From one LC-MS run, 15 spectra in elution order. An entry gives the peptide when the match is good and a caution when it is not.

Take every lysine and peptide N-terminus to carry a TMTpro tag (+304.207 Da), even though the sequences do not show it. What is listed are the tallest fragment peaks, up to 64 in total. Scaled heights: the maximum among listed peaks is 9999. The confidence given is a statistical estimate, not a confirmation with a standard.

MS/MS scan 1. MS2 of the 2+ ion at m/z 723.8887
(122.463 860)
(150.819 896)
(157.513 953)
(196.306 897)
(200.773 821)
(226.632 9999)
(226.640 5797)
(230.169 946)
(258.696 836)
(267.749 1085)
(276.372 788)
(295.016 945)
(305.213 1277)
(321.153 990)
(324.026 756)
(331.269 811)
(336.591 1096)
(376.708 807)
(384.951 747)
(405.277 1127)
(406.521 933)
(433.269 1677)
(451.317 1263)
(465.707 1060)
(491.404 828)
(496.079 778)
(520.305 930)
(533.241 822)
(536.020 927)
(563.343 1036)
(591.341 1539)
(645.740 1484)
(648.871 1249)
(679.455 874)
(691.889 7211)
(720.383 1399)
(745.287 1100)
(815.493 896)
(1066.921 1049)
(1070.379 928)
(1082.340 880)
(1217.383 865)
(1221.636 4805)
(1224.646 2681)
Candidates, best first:
- QSAEM(ox)EK (prob. 90%)
Mods: oxidation on M5 | Formula: C48[13C]14H105N11[15N]4O21S | Theoretical neutral mass: 1445.7681 Da | Observed mass: 1445.763 Da
Labelled peaks: 305.213: whole tag; 405.277: a1; 433.269: b1; 451.317: y1; 520.305: b2; 563.343: a3; 591.341: b3; 691.889: parent-CH4SO++; 720.383: b4

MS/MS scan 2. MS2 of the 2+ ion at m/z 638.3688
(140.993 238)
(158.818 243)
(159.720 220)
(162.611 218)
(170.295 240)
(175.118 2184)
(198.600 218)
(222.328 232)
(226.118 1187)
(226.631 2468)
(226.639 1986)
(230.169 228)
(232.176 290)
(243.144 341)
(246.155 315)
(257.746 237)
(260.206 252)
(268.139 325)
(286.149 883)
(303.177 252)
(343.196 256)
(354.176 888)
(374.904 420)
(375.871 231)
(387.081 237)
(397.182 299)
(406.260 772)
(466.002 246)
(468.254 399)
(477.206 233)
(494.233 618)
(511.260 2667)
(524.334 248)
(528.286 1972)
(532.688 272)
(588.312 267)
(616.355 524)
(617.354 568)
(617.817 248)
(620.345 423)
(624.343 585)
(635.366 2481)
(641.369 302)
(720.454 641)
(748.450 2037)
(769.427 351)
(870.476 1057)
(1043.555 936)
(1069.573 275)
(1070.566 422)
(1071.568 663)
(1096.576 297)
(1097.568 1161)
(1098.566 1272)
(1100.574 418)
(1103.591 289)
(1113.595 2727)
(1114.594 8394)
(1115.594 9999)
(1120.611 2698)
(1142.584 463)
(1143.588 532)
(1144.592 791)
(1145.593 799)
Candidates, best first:
- TTQLPQQR (prob. 99%)
Mods: only the fixed ones | Formula: C48[13C]7H95N15[15N]2O17 | Theoretical neutral mass: 1274.7267 Da | Observed mass: 1274.723 Da
Labelled peaks: 175.118: y1; 286.149: y2-NH3; 303.177: y2; 343.196: int. TQL; 354.176: int. PQQ; 406.260: b1; 511.260: y4-NH3; 528.286: y4; 617.354: b3-H2O; 624.343: y5-NH3; 635.366: b3; 641.369: y5; 720.454: a4; 748.450: b4; 769.427: y6; 870.476: y7

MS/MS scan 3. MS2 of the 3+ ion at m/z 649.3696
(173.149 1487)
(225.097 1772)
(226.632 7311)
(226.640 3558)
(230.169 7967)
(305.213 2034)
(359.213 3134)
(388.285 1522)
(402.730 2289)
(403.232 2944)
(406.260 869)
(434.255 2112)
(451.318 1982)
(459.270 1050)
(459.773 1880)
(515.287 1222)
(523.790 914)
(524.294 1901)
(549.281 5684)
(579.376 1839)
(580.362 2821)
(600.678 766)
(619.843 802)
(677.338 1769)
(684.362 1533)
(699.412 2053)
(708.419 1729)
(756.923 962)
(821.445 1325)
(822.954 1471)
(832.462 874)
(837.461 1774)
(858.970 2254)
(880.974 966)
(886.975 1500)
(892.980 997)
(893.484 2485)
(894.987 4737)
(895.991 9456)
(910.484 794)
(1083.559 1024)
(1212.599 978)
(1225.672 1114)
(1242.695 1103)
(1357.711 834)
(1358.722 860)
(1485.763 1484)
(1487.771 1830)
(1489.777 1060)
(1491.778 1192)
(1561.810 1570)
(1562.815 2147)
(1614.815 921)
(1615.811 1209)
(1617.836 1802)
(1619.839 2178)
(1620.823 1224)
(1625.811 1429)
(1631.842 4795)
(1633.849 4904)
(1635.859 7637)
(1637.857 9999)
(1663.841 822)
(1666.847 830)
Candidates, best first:
- EDQKEEKQ (prob. 90%)
Mods: only the fixed ones | Formula: C65[13C]21H143N15[15N]6O28 | Theoretical neutral mass: 1945.0938 Da | Observed mass: 1945.087 Da
Labelled peaks: 305.213: whole tag; 406.260: a1; 434.255: b1; 549.281: b2; 579.376: y2; 619.843: b5++; 677.338: b3; 684.362: b6++; 699.412: y6++; 708.419: y3; 756.923: y7++; 837.461: y4

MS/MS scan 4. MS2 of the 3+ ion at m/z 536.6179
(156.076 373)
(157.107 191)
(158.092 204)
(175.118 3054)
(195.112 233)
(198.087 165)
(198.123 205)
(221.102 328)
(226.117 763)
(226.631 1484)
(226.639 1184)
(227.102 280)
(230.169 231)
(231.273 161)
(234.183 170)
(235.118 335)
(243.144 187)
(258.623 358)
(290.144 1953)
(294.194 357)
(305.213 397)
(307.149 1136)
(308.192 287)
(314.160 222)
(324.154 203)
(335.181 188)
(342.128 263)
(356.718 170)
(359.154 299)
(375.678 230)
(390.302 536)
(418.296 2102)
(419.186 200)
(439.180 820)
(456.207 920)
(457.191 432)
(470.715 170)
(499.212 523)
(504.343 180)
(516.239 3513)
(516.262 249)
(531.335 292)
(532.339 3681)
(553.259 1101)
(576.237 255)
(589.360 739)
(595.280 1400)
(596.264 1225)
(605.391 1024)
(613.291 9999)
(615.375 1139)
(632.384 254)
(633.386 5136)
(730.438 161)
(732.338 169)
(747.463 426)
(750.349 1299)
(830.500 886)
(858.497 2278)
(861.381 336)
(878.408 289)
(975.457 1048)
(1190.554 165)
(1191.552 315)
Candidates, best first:
- LNTPQHPPEDR (prob. 99%)
Mods: only the fixed ones | Formula: C63[13C]7H111N19[15N]2O22 | Theoretical neutral mass: 1606.8388 Da | Observed mass: 1606.832 Da
Labelled peaks: 157.107: y1-H2O; 158.092: y1-NH3; 175.118: y1; 195.112: int. PP; 198.123: int. PQ-CO; 226.117: int. PQ; 227.102: int. PE; 235.118: int. HP; 258.623: y4++; 290.144: y2; 305.213: whole tag; 307.149: y5++; 324.154: int. PPE; 342.128: int. PED; 375.678: y6++; 390.302: a1; 418.296: b1; 419.186: y3; 439.180: int. PPED; 499.212: y4-NH3; 504.343: a2; 516.239: y4; 532.339: b2; 595.280: y5-H2O; 596.264: y5-NH3; 605.391: a3; 613.291: y5; 615.375: b3-H2O; 633.386: b3; 730.438: b4; 732.338: y6-H2O; 750.349: y6; 830.500: a5; 858.497: b5; 861.381: y7-NH3; 878.408: y7; 975.457: y8; 1190.554: y10

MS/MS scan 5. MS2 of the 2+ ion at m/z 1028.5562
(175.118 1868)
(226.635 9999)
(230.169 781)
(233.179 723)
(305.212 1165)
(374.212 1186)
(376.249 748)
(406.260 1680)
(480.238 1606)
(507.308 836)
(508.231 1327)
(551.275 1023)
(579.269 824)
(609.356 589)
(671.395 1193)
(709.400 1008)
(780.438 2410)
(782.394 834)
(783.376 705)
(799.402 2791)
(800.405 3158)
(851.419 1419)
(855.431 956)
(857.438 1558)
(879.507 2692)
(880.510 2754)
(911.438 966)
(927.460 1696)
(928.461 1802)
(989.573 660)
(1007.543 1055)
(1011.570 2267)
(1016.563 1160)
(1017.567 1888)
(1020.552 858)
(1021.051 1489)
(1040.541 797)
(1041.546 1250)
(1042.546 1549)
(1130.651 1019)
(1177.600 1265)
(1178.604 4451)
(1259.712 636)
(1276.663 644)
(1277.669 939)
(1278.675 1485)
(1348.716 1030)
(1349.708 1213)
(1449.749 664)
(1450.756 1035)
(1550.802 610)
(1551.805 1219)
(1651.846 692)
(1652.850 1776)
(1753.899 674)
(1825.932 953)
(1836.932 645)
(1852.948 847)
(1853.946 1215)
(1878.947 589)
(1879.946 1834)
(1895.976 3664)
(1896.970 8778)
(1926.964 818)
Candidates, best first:
- TTTTAVHIQPAQEQAR (prob. 99%)
Mods: only the fixed ones | Formula: C81[13C]7H147N25[15N]2O29 | Theoretical neutral mass: 2055.1034 Da | Observed mass: 2055.098 Da
Labelled peaks: 175.118: y1; 305.212: whole tag; 374.212: y3; 406.260: b1; 507.308: b2; 709.400: b4; 780.438: b5; 799.402: y7; 879.507: b6; 880.510: b6 isotope; 927.460: y8; 928.461: y8 isotope; 1016.563: b7; 1040.541: y9; 1177.600: y10; 1276.663: y11; 1277.669: y11 isotope

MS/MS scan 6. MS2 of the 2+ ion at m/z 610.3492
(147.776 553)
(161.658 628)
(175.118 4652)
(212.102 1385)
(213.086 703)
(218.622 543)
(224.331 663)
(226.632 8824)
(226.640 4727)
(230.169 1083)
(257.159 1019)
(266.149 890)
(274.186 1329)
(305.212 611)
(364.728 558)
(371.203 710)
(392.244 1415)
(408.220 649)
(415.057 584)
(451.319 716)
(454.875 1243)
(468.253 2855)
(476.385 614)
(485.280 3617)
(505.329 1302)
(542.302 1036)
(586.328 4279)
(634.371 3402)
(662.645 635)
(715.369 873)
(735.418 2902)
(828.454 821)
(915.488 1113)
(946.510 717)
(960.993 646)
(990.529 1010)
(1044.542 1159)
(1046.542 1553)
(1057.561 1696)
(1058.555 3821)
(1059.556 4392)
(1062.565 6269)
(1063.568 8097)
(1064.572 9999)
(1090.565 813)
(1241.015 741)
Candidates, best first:
- SIETPNVR (prob. 99%)
Mods: only the fixed ones | Formula: C46[13C]7H91N13[15N]2O17 | Theoretical neutral mass: 1218.6893 Da | Observed mass: 1218.684 Da
Labelled peaks: 175.118: y1; 257.159: y2-NH3; 274.186: y2; 305.212: whole tag; 371.203: y3-NH3; 392.244: b1; 468.253: y4-NH3; 485.280: y4; 505.329: b2; 586.328: y5; 634.371: b3; 715.369: y6; 735.418: b4; 828.454: y7; 946.510: b6

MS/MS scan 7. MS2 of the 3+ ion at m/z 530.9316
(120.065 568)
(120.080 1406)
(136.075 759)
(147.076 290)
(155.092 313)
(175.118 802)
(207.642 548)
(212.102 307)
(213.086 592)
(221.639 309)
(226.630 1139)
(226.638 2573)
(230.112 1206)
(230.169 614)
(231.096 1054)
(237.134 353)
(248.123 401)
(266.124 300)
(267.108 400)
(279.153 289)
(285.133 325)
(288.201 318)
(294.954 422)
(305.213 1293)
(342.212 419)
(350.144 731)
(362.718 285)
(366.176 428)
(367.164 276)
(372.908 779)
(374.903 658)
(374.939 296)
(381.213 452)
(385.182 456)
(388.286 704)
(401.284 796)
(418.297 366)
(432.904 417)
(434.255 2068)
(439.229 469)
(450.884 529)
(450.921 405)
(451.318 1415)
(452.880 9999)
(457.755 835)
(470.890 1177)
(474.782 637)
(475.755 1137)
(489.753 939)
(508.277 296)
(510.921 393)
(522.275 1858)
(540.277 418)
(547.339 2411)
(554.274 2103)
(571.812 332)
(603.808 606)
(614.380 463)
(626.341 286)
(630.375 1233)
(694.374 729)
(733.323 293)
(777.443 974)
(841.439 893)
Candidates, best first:
- ELM(ox)FHEVHQT (prob. 99%)
Mods: oxidation on M3 | Formula: C64[13C]7H108N16[15N]2O21S | Theoretical neutral mass: 1589.7833 Da | Observed mass: 1589.773 Da
Labelled peaks: 120.065: y1; 120.080: immonium F; 230.112: y2-H2O; 231.096: y2-NH3; 248.123: y2; 305.213: whole tag; 366.176: int. HEV; 385.182: y3; 434.255: b1; 489.753: b5++; 547.339: b2; 554.274: b6++; 603.808: b7++; 630.375: b3-CH4SO; 694.374: b3; 733.323: y6-NH3; 777.443: b4-CH4SO; 841.439: b4

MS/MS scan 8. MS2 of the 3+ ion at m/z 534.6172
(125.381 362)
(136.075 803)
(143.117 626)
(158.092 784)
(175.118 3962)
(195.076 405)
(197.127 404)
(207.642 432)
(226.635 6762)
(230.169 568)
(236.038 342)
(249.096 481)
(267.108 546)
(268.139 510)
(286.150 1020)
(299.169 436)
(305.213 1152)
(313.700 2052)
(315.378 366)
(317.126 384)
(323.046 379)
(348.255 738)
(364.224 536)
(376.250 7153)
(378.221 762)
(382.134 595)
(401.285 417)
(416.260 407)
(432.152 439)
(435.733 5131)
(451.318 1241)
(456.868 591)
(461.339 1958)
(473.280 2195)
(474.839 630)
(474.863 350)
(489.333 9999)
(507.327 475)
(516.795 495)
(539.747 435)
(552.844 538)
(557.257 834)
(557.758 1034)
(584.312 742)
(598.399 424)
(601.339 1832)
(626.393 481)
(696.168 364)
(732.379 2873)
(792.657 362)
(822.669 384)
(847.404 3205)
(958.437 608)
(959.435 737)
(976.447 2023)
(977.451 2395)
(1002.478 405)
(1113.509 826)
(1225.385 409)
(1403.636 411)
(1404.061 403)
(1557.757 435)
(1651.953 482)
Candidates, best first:
- ALHEDMQGLQR (prob. 99%)
Mods: only the fixed ones | Formula: C61[13C]7H113N19[15N]2O21S | Theoretical neutral mass: 1600.8316 Da | Observed mass: 1600.830 Da
Labelled peaks: 158.092: y1-NH3; 175.118: y1; 249.096: int. HE-H2O; 267.108: int. HE; 286.150: y2-NH3; 299.169: int. QGL; 305.213: whole tag; 313.700: b3++; 317.126: int. MQG; 348.255: a1; 376.250: b1; 378.221: b4++; 382.134: int. HED; 416.260: y3; 432.152: int. DMQG; 435.733: b5++; 461.339: a2; 473.280: y4; 489.333: b2; 557.257: y9++; 557.758: y9++ isotope; 584.312: y5-NH3; 598.399: a3; 601.339: y5; 626.393: b3; 732.379: y6; 847.404: y7; 958.437: y8-H2O; 959.435: y8-H2O isotope; 976.447: y8; 977.451: y8 isotope; 1113.509: y9

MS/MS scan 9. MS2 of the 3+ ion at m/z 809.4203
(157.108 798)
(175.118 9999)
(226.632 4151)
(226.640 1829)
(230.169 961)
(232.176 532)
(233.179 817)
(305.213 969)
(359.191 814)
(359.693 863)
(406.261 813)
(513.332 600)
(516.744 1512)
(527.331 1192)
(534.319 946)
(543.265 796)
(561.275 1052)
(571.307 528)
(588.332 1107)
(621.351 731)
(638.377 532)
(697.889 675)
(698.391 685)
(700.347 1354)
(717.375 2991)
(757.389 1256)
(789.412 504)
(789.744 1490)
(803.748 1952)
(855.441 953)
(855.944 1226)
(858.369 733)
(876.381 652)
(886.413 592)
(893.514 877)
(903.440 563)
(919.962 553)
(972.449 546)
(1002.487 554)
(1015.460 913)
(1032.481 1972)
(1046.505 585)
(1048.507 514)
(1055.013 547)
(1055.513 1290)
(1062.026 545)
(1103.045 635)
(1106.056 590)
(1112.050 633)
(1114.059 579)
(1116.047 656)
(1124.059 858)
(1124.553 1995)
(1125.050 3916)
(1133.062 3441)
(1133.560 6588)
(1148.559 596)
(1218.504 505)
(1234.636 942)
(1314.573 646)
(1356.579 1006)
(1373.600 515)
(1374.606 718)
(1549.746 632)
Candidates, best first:
- TQSKPEDEADEWARR (prob. 99%)
Mods: only the fixed ones | Formula: C91[13C]14H166N26[15N]4O35 | Theoretical neutral mass: 2425.2483 Da | Observed mass: 2425.239 Da
Labelled peaks: 157.108: y1-H2O; 175.118: y1; 305.213: whole tag; 359.191: y5++; 406.261: b1; 516.744: y8++; 527.331: b4++; 534.319: b2; 543.265: int. EWAR; 571.307: y4-NH3; 588.332: y4; 621.351: b3; 697.889: b7++; 698.391: b7++ isotope; 700.347: y5-NH3; 717.375: y5; 789.412: b9-NH3++; 803.748: parent-NH3+++; 855.441: b10++; 855.944: b10++ isotope; 886.413: y7-NH3; 903.440: y7; 919.962: b11++; 1002.487: y14-NH3++; 1015.460: y8-NH3; 1032.481: y8; 1356.579: y11-NH3; 1373.600: y11; 1374.606: y11 isotope

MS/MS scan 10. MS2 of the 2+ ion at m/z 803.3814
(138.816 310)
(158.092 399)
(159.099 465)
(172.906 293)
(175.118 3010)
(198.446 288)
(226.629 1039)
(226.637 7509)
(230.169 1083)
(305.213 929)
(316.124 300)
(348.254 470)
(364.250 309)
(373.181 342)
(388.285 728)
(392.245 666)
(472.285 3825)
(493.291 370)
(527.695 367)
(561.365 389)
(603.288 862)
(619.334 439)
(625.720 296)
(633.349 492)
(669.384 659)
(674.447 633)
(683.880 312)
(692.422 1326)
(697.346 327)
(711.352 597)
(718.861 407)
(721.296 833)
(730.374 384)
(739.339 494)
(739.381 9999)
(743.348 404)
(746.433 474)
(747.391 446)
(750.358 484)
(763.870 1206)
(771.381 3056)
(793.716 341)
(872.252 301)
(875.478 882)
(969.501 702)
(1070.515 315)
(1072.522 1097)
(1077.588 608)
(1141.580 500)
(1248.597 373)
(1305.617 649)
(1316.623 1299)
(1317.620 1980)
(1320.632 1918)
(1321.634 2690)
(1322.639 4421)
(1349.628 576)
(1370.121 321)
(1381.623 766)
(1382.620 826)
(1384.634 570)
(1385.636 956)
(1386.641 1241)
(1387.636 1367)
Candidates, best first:
- STGM(ox)IEMVM(ox)DR (prob. 70%)
- STGM(ox)IEM(ox)VMDR (prob. 15%)
Positional isomers that this scan does not fully resolve.
Observed mass: 1604.748 Da
Labelled peaks, taking the likeliest candidate: 158.092: y1-NH3; 175.118: y1; 305.213: whole tag; 364.250: a1; 373.181: y3-CH4SO; 392.245: b1; 493.291: b2; 603.288: y5-CH4SO; 633.349: b4-CH4SO; 697.346: b4; 746.433: b5-CH4SO; 771.381: parent-CH4SO++; 875.478: b6-CH4SO; 1070.515: b7; 1316.623: b9; 1317.620: b9 isotope
Likely interfering peptide: DGAAQSAKPASETDPLSR, charge 3, m/z 803.76; its peaks: 472.285: y4; 619.334: b4; 747.391: b5; 1072.522: y10

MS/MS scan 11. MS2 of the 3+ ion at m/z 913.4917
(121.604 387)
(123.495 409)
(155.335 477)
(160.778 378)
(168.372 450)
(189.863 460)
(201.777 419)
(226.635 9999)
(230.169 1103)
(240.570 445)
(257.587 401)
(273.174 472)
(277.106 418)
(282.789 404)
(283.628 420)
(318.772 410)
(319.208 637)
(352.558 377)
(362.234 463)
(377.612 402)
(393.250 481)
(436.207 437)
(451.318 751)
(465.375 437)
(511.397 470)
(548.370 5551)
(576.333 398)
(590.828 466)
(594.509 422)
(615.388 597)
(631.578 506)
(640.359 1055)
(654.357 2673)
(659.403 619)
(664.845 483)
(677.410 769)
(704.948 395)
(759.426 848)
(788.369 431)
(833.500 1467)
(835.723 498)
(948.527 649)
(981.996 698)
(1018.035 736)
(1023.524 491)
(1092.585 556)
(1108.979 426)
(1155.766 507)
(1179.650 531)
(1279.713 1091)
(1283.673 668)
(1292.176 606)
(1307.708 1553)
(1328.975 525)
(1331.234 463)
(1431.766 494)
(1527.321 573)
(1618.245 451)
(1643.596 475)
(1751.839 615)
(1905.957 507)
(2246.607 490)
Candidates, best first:
- GPRPPNQQQPIEGSDGVEPK (prob. 99%)
Mods: only the fixed ones | Formula: C106[13C]14H194N30[15N]4O38 | Theoretical neutral mass: 2737.4644 Da | Observed mass: 2737.453 Da
Labelled peaks: 362.234: b1; 451.318: y1; 548.370: y2; 615.388: b3; 654.357: b9++; 659.403: y3-H2O; 677.410: y3; 759.426: b11++; 833.500: y5; 948.527: y6; 981.996: b16++; 1092.585: y8; 1179.650: b8; 1279.713: a9; 1307.708: b9; 1431.766: y11; 1905.957: b15

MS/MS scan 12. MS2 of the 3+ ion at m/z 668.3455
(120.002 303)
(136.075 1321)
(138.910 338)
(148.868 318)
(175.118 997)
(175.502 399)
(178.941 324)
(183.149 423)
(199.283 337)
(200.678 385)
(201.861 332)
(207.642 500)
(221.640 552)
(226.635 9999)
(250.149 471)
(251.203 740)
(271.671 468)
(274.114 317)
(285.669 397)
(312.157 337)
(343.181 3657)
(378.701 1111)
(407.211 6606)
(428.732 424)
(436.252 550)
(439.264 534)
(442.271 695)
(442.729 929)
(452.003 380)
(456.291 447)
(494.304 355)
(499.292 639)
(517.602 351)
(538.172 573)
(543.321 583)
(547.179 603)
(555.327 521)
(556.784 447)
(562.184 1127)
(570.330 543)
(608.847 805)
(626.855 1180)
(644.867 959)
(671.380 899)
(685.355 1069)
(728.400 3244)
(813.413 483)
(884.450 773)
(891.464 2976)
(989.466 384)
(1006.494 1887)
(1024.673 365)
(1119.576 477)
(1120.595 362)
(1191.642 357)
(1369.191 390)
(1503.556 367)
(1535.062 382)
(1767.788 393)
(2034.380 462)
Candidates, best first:
- HGADAGALDYGGASPLAR (prob. 99%)
Mods: only the fixed ones | Formula: C80[13C]7H136N24[15N]2O28 | Theoretical neutral mass: 2002.0193 Da | Observed mass: 2002.015 Da
Labelled peaks: 136.075: immonium Y; 175.118: y1; 221.640: b1++; 250.149: b2++; 285.669: b3++; 343.181: b4++; 378.701: b5++; 407.211: b6++; 439.264: y4-NH3; 442.271: b1; 442.729: b7++; 456.291: y4; 499.292: b2; 543.321: y5; 556.784: b9++; 570.330: b3; 671.380: y7; 685.355: b4; 728.400: y8; 813.413: b6; 884.450: b7; 891.464: y9; 989.466: y10-NH3; 1006.494: y10; 1119.576: y11; 1120.595: y11 isotope

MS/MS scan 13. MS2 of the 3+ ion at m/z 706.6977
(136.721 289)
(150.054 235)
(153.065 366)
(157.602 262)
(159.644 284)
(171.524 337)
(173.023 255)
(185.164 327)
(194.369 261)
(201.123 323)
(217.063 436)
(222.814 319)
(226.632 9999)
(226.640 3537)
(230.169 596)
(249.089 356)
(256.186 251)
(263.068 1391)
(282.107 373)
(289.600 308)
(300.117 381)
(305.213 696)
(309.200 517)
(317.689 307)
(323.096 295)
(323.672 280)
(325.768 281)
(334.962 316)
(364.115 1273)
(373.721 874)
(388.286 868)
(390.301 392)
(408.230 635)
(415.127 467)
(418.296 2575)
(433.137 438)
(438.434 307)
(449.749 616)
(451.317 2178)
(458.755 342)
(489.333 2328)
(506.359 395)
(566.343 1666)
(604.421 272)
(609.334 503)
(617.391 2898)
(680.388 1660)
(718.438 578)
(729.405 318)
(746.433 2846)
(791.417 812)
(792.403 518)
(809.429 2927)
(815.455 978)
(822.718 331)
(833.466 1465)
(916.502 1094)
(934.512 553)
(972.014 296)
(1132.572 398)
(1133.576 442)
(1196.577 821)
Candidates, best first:
- LAQESTM(ox)DIENDK (prob. 99%)
Mods: oxidation on M7 | Formula: C76[13C]14H150N18[15N]4O33S | Theoretical neutral mass: 2117.0807 Da | Observed mass: 2117.071 Da
Labelled peaks: 249.089: int. TM(ox); 263.068: int. M(ox)D; 305.213: whole tag; 364.115: int. TM(ox)D; 390.301: a1; 418.296: b1; 451.317: y1; 489.333: b2; 566.343: y2; 617.391: b3; 680.388: y3; 718.438: a4; 729.405: b4-NH3; 746.433: b4; 791.417: y4-H2O; 792.403: y4-NH3; 809.429: y4; 815.455: b5-H2O; 833.466: b5; 916.502: b6-H2O; 934.512: b6; 1132.572: b8-CH4SO; 1133.576: b8-CH4SO isotope; 1196.577: b8

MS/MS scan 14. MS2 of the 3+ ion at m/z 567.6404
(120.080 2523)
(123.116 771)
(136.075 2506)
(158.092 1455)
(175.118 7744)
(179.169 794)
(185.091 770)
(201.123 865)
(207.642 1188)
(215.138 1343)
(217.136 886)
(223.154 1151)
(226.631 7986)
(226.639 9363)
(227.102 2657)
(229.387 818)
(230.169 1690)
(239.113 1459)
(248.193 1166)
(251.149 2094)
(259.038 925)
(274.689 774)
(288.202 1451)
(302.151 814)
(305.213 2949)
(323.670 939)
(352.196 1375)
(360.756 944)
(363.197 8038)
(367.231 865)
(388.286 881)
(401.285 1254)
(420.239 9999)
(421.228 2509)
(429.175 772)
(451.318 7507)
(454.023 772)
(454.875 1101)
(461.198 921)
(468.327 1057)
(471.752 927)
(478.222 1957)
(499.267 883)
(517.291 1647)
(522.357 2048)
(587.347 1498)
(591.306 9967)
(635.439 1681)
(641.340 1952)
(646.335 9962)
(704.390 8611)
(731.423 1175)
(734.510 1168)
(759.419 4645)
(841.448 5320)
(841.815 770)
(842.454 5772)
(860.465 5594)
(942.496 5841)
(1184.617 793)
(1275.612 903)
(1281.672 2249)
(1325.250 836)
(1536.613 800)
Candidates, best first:
- DPEITHLIDSTR (prob. 99%)
Mods: only the fixed ones | Formula: C67[13C]7H122N18[15N]2O25 | Theoretical neutral mass: 1699.9066 Da | Observed mass: 1699.899 Da
Labelled peaks: 158.092: y1-NH3; 175.118: y1; 215.138: int. IT; 223.154: int. HL-CO; 227.102: int. PE; 239.113: int. TH; 251.149: int. HL; 305.213: whole tag; 352.196: int. ITH; 363.197: y3; 420.239: b1; 421.228: y7++; 461.198: y4-NH3; 471.752: y8++; 478.222: y4; 499.267: b6++; 517.291: b2; 591.306: y5; 641.340: y11++; 646.335: b3; 704.390: y6; 731.423: a4; 759.419: b4; 841.448: y7; 842.454: b5-H2O; 860.465: b5; 942.496: y8; 1184.617: y10; 1281.672: y11

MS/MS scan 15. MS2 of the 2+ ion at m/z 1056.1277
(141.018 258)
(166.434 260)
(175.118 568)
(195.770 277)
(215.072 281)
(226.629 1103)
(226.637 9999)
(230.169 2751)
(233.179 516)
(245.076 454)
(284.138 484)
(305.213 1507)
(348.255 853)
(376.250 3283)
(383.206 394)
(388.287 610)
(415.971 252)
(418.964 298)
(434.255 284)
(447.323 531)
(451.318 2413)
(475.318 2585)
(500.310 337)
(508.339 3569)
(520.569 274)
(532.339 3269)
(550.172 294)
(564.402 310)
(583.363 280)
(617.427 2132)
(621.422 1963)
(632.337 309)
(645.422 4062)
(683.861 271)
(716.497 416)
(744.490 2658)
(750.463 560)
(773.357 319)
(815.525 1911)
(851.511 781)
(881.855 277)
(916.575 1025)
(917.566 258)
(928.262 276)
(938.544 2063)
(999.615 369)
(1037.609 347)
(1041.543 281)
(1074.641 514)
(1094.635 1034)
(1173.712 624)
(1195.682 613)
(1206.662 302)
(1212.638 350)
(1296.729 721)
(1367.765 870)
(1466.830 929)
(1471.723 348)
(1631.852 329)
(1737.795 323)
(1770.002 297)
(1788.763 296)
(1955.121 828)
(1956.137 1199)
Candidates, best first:
- AVGIVATTGVSTEIGK (prob. 99%)
Mods: only the fixed ones | Formula: C81[13C]14H165N19[15N]4O29 | Theoretical neutral mass: 2110.2495 Da | Observed mass: 2110.241 Da
Labelled peaks: 305.213: whole tag; 348.255: a1; 376.250: b1; 447.323: a2; 451.318: y1; 475.318: b2; 508.339: y2; 532.339: b3; 617.427: a4; 621.422: y3; 645.422: b4; 716.497: a5; 744.490: b5; 750.463: y4; 815.525: b6; 851.511: y5; 916.575: b7; 917.566: b7 isotope; 938.544: y6; 999.615: b8-H2O; 1037.609: y7; 1074.641: b9; 1094.635: y8; 1173.712: b10; 1195.682: y9; 1296.729: y10; 1367.765: y11; 1466.830: y12

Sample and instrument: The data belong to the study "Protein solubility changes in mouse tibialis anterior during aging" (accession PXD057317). Organism: Mus musculus. The study examines age-related changes in protein solubility (the insoluble proteome) in mouse tibialis anterior muscle. Soluble and insoluble tissue fractions from mice of different ages were labelled with 18-plex TMT, pooled, and fractionated before LC-MS/MS. Experimental condition: material: tibialis anterior muscle; fraction: 54. Digestion protease: trypsin. Which instrument and fragmentation? Orbitrap Exploris 480 and HCD.